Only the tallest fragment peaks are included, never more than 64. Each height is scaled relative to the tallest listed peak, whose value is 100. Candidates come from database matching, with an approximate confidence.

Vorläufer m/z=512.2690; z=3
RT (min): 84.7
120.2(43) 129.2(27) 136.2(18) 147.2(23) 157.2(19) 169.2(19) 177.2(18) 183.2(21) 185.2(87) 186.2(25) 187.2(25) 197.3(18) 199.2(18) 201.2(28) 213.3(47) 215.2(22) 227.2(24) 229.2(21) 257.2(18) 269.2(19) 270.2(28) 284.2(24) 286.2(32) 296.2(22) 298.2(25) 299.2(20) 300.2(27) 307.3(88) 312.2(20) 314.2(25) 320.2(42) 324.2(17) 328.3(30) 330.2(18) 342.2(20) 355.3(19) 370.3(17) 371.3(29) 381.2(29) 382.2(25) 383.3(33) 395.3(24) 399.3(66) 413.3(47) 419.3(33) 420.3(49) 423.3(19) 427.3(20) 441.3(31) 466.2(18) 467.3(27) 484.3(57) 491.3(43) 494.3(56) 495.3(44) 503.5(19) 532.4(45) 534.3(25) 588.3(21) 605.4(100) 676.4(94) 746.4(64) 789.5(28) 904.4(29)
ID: IVGFDVDLANALC(cam)K - 99%
Mods: carbamidomethylation on C13; Calculated monoisotopic mass: 1533.7861 Da; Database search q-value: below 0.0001; Measured neutral mass: 1533.785 Da; Order not fixed by the main ion series: I1-V2, F4-D5
Labelled peaks: 147.2 y_1 | 307.3 y_2 | 420.3 y_3 | 491.3 y_4 | 605.4 y_5 | 676.4 y_6 | 789.5 y_7 | 395.3 y_7 2+ | 904.4 y_8 | 213.3 b_2 | 270.2 b_3 | 532.4 b_5 | 746.4 b_7 | 129.2 y_1-H2O | 588.3 y_5-NH3 | 399.3 b_4-H2O | 185.2 a_2 | 120.2 F immonium

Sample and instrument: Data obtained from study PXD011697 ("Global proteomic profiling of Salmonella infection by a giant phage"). Species of origin: Salmonella phage SPN3US. Sample conditions: material: cells; medium: M9CA medium with glucose. The protease used was trypsin. MS used: Orbitrap Fusion Lumos. Fragment tolerance: 0.5 m/z.